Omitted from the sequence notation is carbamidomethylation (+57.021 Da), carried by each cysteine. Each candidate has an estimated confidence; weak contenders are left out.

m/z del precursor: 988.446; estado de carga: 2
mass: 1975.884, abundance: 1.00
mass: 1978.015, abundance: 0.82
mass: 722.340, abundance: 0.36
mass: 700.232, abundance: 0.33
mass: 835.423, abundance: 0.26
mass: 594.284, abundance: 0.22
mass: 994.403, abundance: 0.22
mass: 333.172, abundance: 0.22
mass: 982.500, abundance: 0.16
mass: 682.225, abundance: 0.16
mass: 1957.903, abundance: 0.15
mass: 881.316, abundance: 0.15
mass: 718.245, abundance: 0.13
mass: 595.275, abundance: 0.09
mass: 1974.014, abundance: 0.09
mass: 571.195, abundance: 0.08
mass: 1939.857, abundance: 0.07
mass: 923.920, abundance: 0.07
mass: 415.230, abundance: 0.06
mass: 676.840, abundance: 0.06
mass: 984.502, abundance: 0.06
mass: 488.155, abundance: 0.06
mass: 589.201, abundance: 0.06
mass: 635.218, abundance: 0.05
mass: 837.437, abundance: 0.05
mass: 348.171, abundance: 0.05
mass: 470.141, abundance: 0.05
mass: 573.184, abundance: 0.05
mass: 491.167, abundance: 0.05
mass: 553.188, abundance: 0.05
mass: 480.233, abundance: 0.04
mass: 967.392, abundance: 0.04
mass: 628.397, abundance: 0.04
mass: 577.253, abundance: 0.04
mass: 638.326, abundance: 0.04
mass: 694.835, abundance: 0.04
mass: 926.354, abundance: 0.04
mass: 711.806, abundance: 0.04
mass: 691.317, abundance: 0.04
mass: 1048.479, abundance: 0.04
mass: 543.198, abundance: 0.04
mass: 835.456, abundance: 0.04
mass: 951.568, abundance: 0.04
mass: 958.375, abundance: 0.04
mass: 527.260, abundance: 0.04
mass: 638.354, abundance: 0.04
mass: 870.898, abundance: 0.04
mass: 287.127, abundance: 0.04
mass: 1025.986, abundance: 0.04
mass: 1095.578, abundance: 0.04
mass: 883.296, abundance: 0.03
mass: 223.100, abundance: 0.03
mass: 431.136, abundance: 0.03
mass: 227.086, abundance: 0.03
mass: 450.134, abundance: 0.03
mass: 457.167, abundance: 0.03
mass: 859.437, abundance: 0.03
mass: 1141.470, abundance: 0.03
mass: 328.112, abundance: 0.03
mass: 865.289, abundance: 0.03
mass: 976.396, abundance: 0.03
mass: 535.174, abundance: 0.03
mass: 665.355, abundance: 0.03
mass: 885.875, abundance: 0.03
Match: ENEDTEYLFIQNFGEK
Certainty: high
Modifications: none; Chemical formula: C88H126N20O32; Explained intensity: 55%; Bond coverage: 11 of 15; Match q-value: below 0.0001
Ions assigned:
333.172	y3
470.141	b4-H2O
480.233	y4
488.155	b4
571.195	b5-H2O
577.253	y5-NH3
589.201	b5
594.284	y5
700.232	b6-H2O
718.245	b6
722.340	y6
835.423	y7
881.316	b7
923.920	y15^2
976.396	b8-H2O
982.500	y8
994.403	b8
1095.578	y9
1141.470	b9
1975.884	precursor

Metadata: Digestion was done with trypsin.